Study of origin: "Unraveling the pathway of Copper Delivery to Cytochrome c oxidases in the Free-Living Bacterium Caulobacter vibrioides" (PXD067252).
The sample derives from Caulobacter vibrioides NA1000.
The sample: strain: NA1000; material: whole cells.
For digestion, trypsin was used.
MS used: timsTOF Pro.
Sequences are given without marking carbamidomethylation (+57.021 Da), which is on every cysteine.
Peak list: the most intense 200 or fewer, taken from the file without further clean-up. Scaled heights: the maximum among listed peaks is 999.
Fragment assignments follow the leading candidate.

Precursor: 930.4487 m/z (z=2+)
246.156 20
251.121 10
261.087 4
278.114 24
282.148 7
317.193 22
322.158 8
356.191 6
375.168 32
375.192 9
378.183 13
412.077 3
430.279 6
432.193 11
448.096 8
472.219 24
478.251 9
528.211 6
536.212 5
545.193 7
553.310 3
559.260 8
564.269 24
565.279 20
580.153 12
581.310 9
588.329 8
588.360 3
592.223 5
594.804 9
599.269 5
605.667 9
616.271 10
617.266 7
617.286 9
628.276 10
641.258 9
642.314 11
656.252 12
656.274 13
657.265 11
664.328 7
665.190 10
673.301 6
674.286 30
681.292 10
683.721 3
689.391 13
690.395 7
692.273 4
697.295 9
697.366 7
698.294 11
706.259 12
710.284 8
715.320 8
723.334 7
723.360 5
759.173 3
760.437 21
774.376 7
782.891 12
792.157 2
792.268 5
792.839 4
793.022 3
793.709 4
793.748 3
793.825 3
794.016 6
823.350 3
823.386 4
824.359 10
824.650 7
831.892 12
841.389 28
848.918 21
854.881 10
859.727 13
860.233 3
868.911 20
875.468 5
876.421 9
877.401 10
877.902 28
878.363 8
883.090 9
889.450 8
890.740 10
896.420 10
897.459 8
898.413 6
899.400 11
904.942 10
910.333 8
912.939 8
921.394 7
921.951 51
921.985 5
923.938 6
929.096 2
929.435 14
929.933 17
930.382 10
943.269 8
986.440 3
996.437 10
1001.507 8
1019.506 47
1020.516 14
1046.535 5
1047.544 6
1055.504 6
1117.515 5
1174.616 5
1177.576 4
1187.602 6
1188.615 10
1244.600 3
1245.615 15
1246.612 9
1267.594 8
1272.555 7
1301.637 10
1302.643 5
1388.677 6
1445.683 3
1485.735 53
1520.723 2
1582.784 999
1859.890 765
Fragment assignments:
| m/z | ion |
|---|---|
| 246.16 | y2 +AR |
| 317.19 | y3 +A |
| 430.28 | y4 +I |
| 689.39 | y7 +TSA |
| 760.44 | y8 +A |
| 875.47 | y9 +D |
| 1019.51 | y11 +GS |
| 1187.60 | y13 +PA |
| 1301.64 | y15 +GG |
| 1388.68 | y16 +S |
| 1485.74 | y17 +P |
| 1582.78 | y18 +P |
| 848.92 | y19++ +N |
| 278.11 | b2 +YN |
| 375.17 | b3 +P |
| 472.22 | b4 +P |
| 559.26 | b5 +S |
| 616.27 | b6 +G |
| 673.30 | b7 +G |
| 841.39 | b9 +PA |
| 898.41 | b10 +G |
| 1272.56 | b14 |
| 1001.51 | y11-H2O |
| 642.31 | y15-H2O++ |
| 782.89 | y18-H2O++ |
| 261.09 | b2-NH3 |
| 656.27 | b7-NH3 |
| 823.39 | b9-H2O |
| 824.36 | b9-NH3 |
| 921.95 | parent-NH3++ |
| 1859.89 | parent |
| 282.15 | PPS internal |
| 690.40 | y7 13C |
| 1020.52 | y11 13C |
| 1302.64 | y15 13C |
Candidate peptides:
1. YNPPSGGPAGSDATSAIAAR - firm
Modifications: none
Molecular formula: C78H122N24O29
Monoisotopic mass: 1858.8810 Da
Mass error: +1.0 ppm
Intensity explained: 74%
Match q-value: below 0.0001
Protein: Phosphoglucomutase (CCNA_00083, A0A0H3C2P3)
Protein positions: 156-175
Species: Caulobacter vibrioides
Precursor neutral mass: 1858.883 Da